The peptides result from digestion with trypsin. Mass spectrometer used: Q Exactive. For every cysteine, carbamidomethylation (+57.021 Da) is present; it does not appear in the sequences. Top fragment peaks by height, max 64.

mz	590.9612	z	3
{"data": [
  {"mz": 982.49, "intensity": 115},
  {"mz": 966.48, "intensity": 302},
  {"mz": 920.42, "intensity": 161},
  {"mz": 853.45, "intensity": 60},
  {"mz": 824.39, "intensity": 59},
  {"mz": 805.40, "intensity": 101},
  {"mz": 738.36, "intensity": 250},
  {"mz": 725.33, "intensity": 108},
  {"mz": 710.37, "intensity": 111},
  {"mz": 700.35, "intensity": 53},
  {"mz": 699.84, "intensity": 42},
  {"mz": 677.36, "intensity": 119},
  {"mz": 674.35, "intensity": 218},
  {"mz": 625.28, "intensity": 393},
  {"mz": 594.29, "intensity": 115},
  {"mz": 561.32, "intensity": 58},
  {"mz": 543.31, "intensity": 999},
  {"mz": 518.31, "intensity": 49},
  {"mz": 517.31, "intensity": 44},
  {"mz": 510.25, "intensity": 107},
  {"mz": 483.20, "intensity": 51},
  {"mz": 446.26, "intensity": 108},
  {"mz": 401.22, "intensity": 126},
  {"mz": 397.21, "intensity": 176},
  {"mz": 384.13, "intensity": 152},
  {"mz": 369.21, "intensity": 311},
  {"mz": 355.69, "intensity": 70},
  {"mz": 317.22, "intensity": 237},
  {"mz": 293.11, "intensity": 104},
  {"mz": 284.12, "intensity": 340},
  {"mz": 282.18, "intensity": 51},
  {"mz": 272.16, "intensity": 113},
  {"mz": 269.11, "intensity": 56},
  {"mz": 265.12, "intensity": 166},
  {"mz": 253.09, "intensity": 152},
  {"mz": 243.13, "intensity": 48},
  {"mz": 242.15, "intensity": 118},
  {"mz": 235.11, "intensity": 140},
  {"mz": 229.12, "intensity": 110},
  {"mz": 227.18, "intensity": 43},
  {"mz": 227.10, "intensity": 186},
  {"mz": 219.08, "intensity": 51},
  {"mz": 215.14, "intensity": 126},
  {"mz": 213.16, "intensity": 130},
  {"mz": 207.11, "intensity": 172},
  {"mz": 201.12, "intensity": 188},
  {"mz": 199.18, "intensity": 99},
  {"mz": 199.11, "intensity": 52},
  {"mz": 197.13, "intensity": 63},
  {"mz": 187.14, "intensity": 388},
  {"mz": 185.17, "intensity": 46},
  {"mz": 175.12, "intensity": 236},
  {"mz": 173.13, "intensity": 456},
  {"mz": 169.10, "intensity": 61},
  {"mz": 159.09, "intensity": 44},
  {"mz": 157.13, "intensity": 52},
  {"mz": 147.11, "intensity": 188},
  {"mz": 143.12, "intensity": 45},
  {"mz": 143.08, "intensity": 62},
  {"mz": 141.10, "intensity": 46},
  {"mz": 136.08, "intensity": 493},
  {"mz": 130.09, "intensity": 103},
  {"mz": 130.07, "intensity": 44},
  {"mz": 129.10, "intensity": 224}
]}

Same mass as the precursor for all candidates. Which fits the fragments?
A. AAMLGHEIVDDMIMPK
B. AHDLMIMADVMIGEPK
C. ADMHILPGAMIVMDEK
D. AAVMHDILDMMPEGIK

D fits best. The number of matched b and y ions is 2 for A, 5 for B, 1 for C and 15 for D.

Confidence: 0.99
Assignments:
* 543.31 = y5
* 625.28 = b6
* 284.12 = internal PEG
* 966.48 = b9
* 738.36 = b7
* 317.22 = y3
* 129.10 = y1-H2O
* 674.35 = y6
* 147.11 = y1
* 397.21 = internal PEGI
* 920.42 = y8
* 384.13 = internal MHD
* 242.15 = b3
* 272.16 = y5^2
* 710.37 = a7
* 446.26 = y4
* 510.25 = b5
* 130.09 = y1-NH3
* 805.40 = y7
* 143.08 = b2
* 700.35 = y12^2 iso1
* 483.20 = internal VMHD
* 699.84 = y12^2